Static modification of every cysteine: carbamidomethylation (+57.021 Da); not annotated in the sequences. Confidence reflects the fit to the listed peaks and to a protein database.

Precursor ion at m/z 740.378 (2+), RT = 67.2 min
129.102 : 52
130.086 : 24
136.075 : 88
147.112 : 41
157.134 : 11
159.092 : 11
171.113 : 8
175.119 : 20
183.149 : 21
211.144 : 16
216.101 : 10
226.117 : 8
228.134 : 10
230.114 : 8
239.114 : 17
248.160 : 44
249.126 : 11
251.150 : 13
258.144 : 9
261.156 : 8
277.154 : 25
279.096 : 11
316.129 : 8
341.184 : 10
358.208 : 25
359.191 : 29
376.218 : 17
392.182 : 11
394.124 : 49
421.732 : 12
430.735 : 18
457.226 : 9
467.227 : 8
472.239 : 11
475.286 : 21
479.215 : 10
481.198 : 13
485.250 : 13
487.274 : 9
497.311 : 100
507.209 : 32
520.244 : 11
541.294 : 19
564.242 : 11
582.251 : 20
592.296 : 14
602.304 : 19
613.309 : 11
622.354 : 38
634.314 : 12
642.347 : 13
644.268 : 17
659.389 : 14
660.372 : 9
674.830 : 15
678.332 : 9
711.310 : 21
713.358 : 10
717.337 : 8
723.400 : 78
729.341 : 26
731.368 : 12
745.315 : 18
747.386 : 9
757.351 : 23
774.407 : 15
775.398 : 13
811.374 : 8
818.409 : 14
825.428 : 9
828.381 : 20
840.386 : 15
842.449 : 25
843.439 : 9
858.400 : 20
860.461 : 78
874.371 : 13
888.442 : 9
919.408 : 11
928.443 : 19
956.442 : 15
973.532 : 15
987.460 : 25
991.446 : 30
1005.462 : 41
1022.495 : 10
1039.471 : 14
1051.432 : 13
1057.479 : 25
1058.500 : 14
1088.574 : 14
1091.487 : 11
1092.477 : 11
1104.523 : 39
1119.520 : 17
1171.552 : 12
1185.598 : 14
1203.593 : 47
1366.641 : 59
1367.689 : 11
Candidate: IYDDLHTFVQTK (prob. 0.99)
Formula: C68H102N16O21
Monoisotopic mass: 1478.7405 Da
Intensity explained: 58%
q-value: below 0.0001
Stretches of unproven order: none
Marked peaks: 129.102 y1-H2O, 130.086 y1-NH3, 136.075 imm. Y, 147.112 y1, 228.134 int VQ, 230.114 int QT, 239.114 int HT, 248.160 y2, 251.150 int LH, 277.154 b2, 279.096 int YD, 358.208 y3-H2O, 359.191 y3-NH3, 376.218 y3, 392.182 b3, 394.124 int YDD, 421.732 y7-H2O++, 430.735 y7++, 467.227 int DLHT, 475.286 y4, 479.215 a4, 485.250 int HTFV, 487.274 y8++, 507.209 b4, 602.304 y10++, 622.354 y5, 674.830 y11-H2O++, 723.400 y6, 731.368 precursor-H2O++, 757.351 b6, 840.386 b7-H2O, 842.449 y7-H2O, 843.439 y7-NH3, 858.400 b7, 860.461 y7, 973.532 y8, 987.460 b8-H2O, 1005.462 b8, 1088.574 y9, 1104.523 b9, 1185.598 y10-H2O, 1203.593 y10, 1366.641 y11

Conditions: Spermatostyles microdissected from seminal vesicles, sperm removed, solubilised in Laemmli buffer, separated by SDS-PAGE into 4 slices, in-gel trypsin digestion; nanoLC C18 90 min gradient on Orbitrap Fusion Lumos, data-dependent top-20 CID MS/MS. Recorded for this sample: organism: Cuerna striata; material: spermatostyles (pooled from several males); extract: SDS-PAGE gel slice, in-gel tryptic digest; fraction: gel slice 2. The peptides result from digestion with trypsin. The instrument was Orbitrap Fusion Lumos.